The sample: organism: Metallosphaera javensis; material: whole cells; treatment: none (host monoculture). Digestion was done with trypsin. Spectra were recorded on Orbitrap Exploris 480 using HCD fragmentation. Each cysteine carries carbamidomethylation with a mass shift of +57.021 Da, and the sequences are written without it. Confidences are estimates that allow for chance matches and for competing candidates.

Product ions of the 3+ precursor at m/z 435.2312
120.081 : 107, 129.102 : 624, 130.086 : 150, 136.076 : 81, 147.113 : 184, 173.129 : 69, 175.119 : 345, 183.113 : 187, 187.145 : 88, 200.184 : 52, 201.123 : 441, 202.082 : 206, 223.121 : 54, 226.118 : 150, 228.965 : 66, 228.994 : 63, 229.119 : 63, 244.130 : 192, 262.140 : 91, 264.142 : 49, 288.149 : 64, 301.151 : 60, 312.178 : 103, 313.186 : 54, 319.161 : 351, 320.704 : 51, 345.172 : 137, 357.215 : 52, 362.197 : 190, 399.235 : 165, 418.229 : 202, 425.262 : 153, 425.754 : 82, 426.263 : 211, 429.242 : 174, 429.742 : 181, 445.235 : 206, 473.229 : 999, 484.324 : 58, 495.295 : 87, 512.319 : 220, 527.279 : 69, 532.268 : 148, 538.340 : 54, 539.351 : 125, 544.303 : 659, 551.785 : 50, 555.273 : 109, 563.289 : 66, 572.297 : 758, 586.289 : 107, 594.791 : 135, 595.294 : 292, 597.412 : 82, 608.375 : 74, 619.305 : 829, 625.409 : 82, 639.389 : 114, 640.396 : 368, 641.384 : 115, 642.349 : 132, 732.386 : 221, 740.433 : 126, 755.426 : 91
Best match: RMGQVISNVGDK (firm, 99%)
PTMs: none | Chemical formula: C53H94N18O18S | Calculated monoisotopic mass: 1302.6714 Da | Error: +0.3 ppm | Matched intensity: 50% | Measured neutral mass: 1302.672 Da | Order not shown by the fragments: R1-M2
Matched peaks: b4 (473.229) | y6 (619.305) | b5 (572.297) | a5 (544.303) | y1-H2O (129.102) | y3 (319.161) | y7 (732.386) | a4 (445.235) | y4 (418.229) | y2-H2O (244.130) | y1 (147.113) | y1-NH3 (130.086) | y5 (532.268) | b3 (345.172) | b5-NH3 (555.273) | y2 (262.140) | b2 (288.149) | y3-H2O (301.151)